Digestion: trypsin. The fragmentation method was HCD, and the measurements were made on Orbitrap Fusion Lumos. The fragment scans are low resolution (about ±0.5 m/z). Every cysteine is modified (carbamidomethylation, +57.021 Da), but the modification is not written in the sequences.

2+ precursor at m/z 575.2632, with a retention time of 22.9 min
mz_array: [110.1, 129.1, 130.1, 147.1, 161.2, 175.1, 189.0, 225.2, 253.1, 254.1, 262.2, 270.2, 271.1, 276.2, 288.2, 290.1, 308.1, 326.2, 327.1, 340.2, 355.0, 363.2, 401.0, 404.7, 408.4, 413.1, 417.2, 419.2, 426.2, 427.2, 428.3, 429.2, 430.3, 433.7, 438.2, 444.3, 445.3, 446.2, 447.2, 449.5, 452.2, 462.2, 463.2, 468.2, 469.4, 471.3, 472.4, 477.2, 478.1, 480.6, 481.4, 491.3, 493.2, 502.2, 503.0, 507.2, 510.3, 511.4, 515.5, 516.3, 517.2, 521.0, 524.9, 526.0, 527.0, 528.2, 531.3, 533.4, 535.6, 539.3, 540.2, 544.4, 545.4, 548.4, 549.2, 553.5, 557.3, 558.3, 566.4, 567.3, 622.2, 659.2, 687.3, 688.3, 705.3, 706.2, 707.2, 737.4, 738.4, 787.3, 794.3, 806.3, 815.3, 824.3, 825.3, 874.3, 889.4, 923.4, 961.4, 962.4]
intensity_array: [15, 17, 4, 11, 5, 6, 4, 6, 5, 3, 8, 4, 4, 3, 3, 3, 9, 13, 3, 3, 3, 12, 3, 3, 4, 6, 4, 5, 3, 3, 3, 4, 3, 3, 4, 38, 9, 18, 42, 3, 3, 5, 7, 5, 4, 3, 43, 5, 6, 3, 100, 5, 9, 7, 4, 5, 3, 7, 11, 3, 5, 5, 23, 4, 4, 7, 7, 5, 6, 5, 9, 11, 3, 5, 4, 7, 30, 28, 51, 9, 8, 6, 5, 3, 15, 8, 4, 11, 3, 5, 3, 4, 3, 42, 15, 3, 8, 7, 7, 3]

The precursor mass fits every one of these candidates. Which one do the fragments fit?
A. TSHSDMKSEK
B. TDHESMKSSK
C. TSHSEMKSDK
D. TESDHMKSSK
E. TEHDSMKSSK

A. b and y ions matched: 18 for A, 4 for B, 15 for C, 4 for D and 4 for E.

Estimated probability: 99%
Peak assignments:
| m/z | ion |
|---|---|
| 147.1 | y1 |
| 276.2 | y2 |
| 363.2 | y3 |
| 491.3 | y4 |
| 622.2 | y5 |
| 737.4 | y6 |
| 824.3 | y7 |
| 961.4 | y8 |
| 481.4 | y8++ |
| 524.9 | y9++ |
| 189.0 | b2 |
| 326.2 | b3 |
| 413.1 | b4 |
| 528.2 | b5 |
| 659.2 | b6 |
| 787.3 | b7 |
| 874.3 | b8 |
| 129.1 | y1-H2O |
| 472.4 | y8-H2O++ |
| 308.1 | b3-H2O |
| 161.2 | a2 |
| 566.4 | prec-H2O++ |
| 110.1 | immonium H |
| 738.4 | y6 13C |
| 825.3 | y7 13C |
| 962.4 | y8 13C |